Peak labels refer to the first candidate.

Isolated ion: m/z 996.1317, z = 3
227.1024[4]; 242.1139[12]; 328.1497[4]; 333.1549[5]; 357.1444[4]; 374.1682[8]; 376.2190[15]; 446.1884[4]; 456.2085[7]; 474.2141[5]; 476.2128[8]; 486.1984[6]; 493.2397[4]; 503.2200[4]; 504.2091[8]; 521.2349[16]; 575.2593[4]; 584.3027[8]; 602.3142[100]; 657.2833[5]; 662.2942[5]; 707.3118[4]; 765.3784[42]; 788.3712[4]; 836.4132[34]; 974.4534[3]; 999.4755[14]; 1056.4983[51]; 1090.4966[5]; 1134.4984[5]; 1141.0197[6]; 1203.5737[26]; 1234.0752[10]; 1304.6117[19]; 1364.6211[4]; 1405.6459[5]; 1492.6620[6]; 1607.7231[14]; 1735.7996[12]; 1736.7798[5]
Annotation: 602.3142 y5, 1056.4983 y9, 765.3784 y6, 836.4132 y7, 1203.5737 y10, 1304.6117 y11, 521.2349 b5, 376.2190 y3, 1607.7231 y14, 999.4755 y8, 1735.7996 y15, 242.1139 b3-H2O, 504.2091 b5-NH3, 584.3027 y5-H2O, 374.1682 b4, 456.2085 internal PETQ, 333.1549 internal ANF, 1405.6459 y12, 493.2397 a5, 227.1024 internal PE, 503.2200 b5-H2O, 707.3118 b6, 446.1884 internal TSEQ, 357.1444 b4-NH3, 328.1497 internal PET
Best match: STANFWTSEQVKDSTTFGYAYPETQK - 0.99
Modifications: none | Chemical formula: C134H192N32O46 | Theoretical neutral mass: 2985.3668 Da | Error: +2.1 ppm | Protein match: tyrosinase (SMACR_01459, A0A8S8ZTB1) | Residues: 430-455 | Measured neutral mass: 2985.373 Da

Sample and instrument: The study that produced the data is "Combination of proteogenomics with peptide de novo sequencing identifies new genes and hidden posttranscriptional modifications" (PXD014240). Organism: Sordaria macrospora. The sample: strain: R19027 (wild type); genotype: wild type; genome: PRJNA391581; material: mycelium; time: 7 days; medium: BMM liquid medium; method: trypsin digestion, pH 8. The proteins had been digested by trypsin.